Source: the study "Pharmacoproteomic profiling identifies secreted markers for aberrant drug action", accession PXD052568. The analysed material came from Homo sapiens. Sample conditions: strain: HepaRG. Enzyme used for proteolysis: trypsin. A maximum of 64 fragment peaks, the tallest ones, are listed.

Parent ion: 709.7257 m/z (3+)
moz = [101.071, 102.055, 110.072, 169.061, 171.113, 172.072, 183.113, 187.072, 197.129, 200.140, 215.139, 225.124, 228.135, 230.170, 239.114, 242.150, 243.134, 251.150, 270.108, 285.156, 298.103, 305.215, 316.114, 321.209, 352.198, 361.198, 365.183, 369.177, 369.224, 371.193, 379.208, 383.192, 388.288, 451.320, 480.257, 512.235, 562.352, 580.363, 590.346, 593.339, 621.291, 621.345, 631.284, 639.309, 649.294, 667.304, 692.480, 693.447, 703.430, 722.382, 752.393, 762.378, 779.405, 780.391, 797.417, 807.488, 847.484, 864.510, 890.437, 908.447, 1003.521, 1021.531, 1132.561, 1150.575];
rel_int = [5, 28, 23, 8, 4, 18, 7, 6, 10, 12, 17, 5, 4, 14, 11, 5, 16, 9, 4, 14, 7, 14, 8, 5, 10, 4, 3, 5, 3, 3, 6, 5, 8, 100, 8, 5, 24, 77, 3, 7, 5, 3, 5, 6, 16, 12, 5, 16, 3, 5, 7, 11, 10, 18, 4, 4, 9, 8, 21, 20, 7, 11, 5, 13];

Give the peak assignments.
y1 +K[TMTpro] (451.320) | y2 +E (580.363) | y3 +L (693.447) | y4 +N (807.488) | y5 +G (864.510) | b2 +EG (187.072) | b3 +E (316.114) | b6 +ITH (667.304) | b7 +L (780.391) | b8 +Q (908.447) | b9 +L (1021.531) | b10 +E (1150.575) | y2-18 (562.352) | y5-17 (847.484) | b2-18 (169.061) | b3-18 (298.103) | b5-18 (512.235) | b6-18 (649.294) | b7-18 (762.378) | b8-18 (890.437) | b9-18 (1003.521) | b10-18 (1132.561) | a1 (102.055) | a6 (639.309) | a7 (752.393) | int. IG (171.113) | int. GN (172.072) | int. IT-18 (197.129) | int. NL-28 (200.140) | int. IT (215.139) | int. EI-18 (225.124) | int. NL (228.135) | int. TH (239.114) | int. LQ (242.150) | int. EI (243.134) | int. HL (251.150) | int. IGN (285.156) | int. ITH (352.198) | int. QLE (371.193) | int. HLQ (379.208) | int. THLQ (480.257) | immonium Q (101.071) | immonium H (110.072) | cleaved tag (305.215)

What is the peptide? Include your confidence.
EGEITHLQLEIGNLEK[TMTpro]
Posterior probability: 99%

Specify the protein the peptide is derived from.
TATA element modulatory factor (TMF1, P82094), residues 997 to 1012.

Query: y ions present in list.
y1, y2, y3, y4 and y5.

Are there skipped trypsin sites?
Missed cleavages: none.

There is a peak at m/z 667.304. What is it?
That's b6 at m/z 667.304, in other words the first 6 residues (EGEITH), charge 1+.